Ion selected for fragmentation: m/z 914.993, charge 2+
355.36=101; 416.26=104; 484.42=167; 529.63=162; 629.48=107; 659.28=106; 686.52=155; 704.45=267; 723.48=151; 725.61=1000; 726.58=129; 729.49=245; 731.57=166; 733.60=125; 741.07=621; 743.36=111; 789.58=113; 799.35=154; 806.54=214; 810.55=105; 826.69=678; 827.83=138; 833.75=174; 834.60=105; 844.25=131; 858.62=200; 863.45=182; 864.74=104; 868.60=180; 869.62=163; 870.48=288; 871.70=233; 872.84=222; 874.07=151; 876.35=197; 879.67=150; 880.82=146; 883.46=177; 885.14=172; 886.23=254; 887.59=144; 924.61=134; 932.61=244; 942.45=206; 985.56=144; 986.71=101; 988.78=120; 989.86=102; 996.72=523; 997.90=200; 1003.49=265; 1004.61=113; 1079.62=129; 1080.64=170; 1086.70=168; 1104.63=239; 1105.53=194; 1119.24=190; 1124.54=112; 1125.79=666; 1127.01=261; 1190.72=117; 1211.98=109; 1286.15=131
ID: SFDPSGLEVATPVLLQR
Reliability: almost certain
Mods: none
Elemental formula: C82H133N21O26
Calculated mass: 1827.9731 Da
Matched intensity: 42%
Cleavages seen: 6 of 16
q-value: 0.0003
Precursor neutral mass: 1827.971 Da
Residues whose order the peaks leave open: S1-L7, P12-L14, L15-R17
Ion assignments:
* 416.26 = y3
* 725.61 = y6
* 826.69 = y7
* 996.72 = y9
* 1125.79 = y10
* 704.45 = b7
* 932.61 = b9
* 1003.49 = b10
* 1104.63 = b11
* 879.67 = y8-H2O
* 686.52 = b7-H2O
* 985.56 = b10-H2O
* 1086.70 = b11-H2O
* 726.58 = y6 13C
* 827.83 = y7 13C
* 986.71 = b10-H2O 13C
* 997.90 = y9 13C
* 1004.61 = b10 13C
* 1105.53 = b11 13C

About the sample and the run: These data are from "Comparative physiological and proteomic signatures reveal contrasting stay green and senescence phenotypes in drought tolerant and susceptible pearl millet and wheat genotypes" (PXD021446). Organisms in this study: Triticum aestivum and [Pennisetum] glaucum subsp. monodii. Digestion enzyme: trypsin. Instrument = LTQ Orbitrap Elite; fragmentation = CID. Fragments were measured at unit resolution, so match them within 0.5 m/z.